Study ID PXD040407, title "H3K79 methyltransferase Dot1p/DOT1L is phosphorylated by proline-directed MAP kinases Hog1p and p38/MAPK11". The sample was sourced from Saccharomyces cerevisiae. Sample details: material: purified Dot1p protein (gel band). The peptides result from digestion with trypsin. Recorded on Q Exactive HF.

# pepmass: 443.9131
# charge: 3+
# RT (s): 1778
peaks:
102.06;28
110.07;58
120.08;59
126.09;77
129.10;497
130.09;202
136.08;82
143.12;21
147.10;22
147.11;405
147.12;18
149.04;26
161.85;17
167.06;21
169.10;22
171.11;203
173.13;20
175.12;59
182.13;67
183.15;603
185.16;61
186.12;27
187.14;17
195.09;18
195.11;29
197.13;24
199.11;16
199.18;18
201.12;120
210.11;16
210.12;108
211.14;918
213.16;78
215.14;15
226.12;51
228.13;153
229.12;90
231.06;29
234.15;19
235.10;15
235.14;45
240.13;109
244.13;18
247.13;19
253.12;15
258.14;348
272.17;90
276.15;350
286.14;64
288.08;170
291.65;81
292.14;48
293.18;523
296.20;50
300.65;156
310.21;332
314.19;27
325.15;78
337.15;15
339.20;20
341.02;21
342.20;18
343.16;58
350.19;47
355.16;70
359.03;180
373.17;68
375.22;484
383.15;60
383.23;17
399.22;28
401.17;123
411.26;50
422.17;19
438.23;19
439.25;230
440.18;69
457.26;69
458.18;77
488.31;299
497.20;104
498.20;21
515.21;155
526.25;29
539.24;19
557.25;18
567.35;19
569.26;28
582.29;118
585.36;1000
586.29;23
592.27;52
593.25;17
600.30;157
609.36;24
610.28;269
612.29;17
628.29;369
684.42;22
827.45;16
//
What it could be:
- LENKDLEIVEK, 0.98
Modified residues: none
Cleavages seen: 5 of 10
Source protein: U3 small nucleolar RNA-associated protein 20 (UTP20, P35194)
Location: 2133-2143
Organism: Saccharomyces cerevisiae
Explained peaks: y1 = 147.11 | y2 = 276.15 | y3 = 375.22 | y4 = 488.31 | b5 = 600.30 | b5^2+ = 300.65 | y1-H2O = 129.10 | y1-NH3 = 130.09 | y2-H2O = 258.14 | y7-H2O = 827.45 | b5-H2O = 582.29 | b5-H2O^2+ = 291.65 | b5-NH3^2+ = 292.14 | a2 = 215.14 | parent-NH3^3+ = 438.23 | int. EIV = 342.20 | E immonium = 102.06